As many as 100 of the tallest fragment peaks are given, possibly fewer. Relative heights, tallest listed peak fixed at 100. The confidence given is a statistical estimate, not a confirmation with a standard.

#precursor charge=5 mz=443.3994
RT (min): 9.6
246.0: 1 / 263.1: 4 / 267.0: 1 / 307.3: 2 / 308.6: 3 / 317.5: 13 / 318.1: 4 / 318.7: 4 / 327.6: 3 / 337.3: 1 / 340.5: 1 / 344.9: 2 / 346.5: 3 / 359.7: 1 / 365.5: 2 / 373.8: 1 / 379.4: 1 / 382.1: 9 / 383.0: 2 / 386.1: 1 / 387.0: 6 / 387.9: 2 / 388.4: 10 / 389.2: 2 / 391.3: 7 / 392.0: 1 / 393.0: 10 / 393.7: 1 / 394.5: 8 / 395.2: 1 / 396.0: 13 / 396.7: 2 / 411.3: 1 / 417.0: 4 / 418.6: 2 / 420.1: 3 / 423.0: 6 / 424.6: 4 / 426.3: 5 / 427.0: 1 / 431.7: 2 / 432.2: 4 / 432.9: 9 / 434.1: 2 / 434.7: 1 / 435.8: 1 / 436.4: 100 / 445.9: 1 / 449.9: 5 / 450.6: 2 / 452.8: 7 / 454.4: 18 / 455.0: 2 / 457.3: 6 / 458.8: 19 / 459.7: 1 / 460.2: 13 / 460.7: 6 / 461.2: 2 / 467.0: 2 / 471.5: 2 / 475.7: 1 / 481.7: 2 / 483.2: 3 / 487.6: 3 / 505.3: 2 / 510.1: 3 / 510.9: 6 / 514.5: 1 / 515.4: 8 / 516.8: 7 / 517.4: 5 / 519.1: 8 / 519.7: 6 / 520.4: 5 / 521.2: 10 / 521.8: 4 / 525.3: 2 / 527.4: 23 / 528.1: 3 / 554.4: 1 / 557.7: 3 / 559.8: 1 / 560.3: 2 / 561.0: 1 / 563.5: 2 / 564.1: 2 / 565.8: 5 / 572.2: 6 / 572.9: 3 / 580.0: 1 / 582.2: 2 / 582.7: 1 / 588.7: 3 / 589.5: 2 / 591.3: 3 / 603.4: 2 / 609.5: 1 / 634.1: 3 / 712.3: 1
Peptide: HEDHDHEHGSLGAHEHGVGR
Certainty: 99%
Modified residues: none
Elemental formula: C90H129N35O32
Calculated mass: 2211.9543 Da
Mass error: +2.9 ppm
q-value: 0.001
Neutral mass: 2211.961 Da
Stretches of unproven order: H1-D3, H4-D5, H6-H8, G9-L11, G12-E15, G17-R20
Peak annotations: 388.4 [y4] | 525.3 [y5] | 460.2 [y9^2+] | 393.0 [y12^3+] | 527.4 [y15^3+] | 382.1 [b3] | 634.1 [b5] | 317.5 [b5^2+] | 383.0 [b3 isotope]

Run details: The study asks which serum proteins travel with IgA1 in circulating immune complexes in IgA nephropathy. Serum IgA1 from patients and healthy controls was purified and separated by size exclusion chromatography into three molecular forms: immune complexes, polymeric IgA1 and monomeric IgA1. Each form was proteolytically digested and its proteome profiled by LC-MS. Experimental condition: organism: Homo sapiens; material: blood serum; extract: polymeric IgA1 fraction. For digestion, trypsin was used. Instrument = LTQ Orbitrap Velos. Fragment masses are of low resolution, good to about 0.5 m/z.